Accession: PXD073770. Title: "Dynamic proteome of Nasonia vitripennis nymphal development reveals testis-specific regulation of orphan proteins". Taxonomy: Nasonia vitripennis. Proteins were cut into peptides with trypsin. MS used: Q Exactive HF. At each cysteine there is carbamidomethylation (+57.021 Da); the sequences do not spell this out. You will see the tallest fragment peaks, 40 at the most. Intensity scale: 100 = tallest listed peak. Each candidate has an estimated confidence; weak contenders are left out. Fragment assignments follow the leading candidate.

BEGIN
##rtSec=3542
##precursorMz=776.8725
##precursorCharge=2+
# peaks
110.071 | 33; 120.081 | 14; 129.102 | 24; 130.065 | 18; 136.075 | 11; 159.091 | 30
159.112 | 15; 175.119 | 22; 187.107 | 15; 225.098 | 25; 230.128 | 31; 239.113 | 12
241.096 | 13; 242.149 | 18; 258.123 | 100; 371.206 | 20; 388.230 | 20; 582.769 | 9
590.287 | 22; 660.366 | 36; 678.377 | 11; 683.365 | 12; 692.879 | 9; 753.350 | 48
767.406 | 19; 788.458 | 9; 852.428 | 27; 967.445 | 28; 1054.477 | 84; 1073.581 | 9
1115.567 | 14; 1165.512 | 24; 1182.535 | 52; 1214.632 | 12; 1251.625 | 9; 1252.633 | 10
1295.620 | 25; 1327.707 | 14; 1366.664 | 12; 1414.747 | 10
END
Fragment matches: 175.119 is y1; 388.230 is y3; 590.287 is y5; 753.350 is y6; 967.445 is y8; 1054.477 is y9; 1182.535 is y10; 1295.620 is y11; 1366.664 is y12; 258.123 is b2; 371.206 is b3; 1165.512 is b10; 582.769 is y10-18^2; 230.128 is a2; 242.149 is IQ internal; 136.075 is imm. Y; 159.091 is imm. W
Best hit: WAIQSDVYSDNVR
Chance of being right: 0.99
PTMs: none; Monoisotopic mass: 1551.7318 Da; Share of listed intensity explained: 60%; Backbone bonds with an ion: 9 of 12; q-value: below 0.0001; Order not shown by the fragments: D6-V7, S9-D10, N11-V12